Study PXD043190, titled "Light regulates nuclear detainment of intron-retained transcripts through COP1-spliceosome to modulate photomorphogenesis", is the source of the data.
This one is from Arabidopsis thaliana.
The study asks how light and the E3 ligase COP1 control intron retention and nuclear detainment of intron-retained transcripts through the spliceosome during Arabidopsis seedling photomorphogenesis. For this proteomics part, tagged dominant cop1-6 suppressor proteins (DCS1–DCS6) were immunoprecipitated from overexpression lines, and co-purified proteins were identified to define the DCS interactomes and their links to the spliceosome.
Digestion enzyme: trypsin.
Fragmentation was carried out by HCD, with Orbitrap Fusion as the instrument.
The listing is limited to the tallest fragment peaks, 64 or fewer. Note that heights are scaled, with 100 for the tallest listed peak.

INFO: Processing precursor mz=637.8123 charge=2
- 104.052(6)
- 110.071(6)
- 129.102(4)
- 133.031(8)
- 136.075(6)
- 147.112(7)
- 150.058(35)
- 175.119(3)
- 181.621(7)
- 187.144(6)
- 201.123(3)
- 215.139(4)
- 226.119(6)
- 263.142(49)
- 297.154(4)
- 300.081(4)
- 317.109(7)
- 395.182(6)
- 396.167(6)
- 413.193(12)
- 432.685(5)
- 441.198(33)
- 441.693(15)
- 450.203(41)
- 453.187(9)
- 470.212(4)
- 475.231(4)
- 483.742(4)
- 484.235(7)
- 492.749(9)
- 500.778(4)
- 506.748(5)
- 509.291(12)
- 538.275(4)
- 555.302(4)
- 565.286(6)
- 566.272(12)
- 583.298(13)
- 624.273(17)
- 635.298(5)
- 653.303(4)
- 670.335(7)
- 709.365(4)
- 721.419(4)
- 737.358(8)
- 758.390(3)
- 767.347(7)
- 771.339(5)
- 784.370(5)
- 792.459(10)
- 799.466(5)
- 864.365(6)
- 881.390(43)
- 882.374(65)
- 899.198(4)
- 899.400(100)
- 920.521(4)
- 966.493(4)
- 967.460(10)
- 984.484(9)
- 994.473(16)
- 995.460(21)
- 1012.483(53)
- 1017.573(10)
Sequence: QFHGLSNDILM
Match probability: 0.99
Other candidates: none
PTMs: none; Formula: C56H87N15O17S; Theoretical neutral mass: 1273.6125 Da; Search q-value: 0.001; Neutral mass: 1273.610 Da; Cleavage: one end was not made by the enzyme; Order not shown by the fragments: Q1-H3
What each peak is:
- 104.052(6) = immonium M
- 110.071(6) = immonium H
- 129.102(4) = ?
- 133.031(8) = ?
- 136.075(6) = ?
- 147.112(7) = ?
- 150.058(35) = y1
- 175.119(3) = ?
- 181.621(7) = ?
- 187.144(6) = ?
- 201.123(3) = internal LS
- 215.139(4) = ?
- 226.119(6) = ?
- 263.142(49) = y2
- 297.154(4) = ?
- 300.081(4) = ?
- 317.109(7) = internal SND
- 395.182(6) = b3-H2O
- 396.167(6) = b3-NH3
- 413.193(12) = b3
- 432.685(5) = ?
- 441.198(33) = b8-H2O++
- 441.693(15) = b8-NH3++
- 450.203(41) = b8++
- 453.187(9) = b4-NH3
- 470.212(4) = b4
- 475.231(4) = ?
- 483.742(4) = ?
- 484.235(7) = ?
- 492.749(9) = ?
- 500.778(4) = ?
- 506.748(5) = b9++
- 509.291(12) = ?
- 538.275(4) = ?
- 555.302(4) = a5
- 565.286(6) = b5-H2O
- 566.272(12) = b5-NH3
- 583.298(13) = b5
- 624.273(17) = ?
- 635.298(5) = ?
- 653.303(4) = b6-NH3
- 670.335(7) = b6
- 709.365(4) = ?
- 721.419(4) = ?
- 737.358(8) = ?
- 758.390(3) = ?
- 767.347(7) = b7-NH3
- 771.339(5) = ?
- 784.370(5) = b7
- 792.459(10) = ?
- 799.466(5) = ?
- 864.365(6) = ?
- 881.390(43) = b8-H2O
- 882.374(65) = b8-NH3
- 899.198(4) = ?
- 899.400(100) = b8
- 920.521(4) = ?
- 966.493(4) = ?
- 967.460(10) = ?
- 984.484(9) = a9
- 994.473(16) = b9-H2O
- 995.460(21) = b9-NH3
- 1012.483(53) = b9
- 1017.573(10) = ?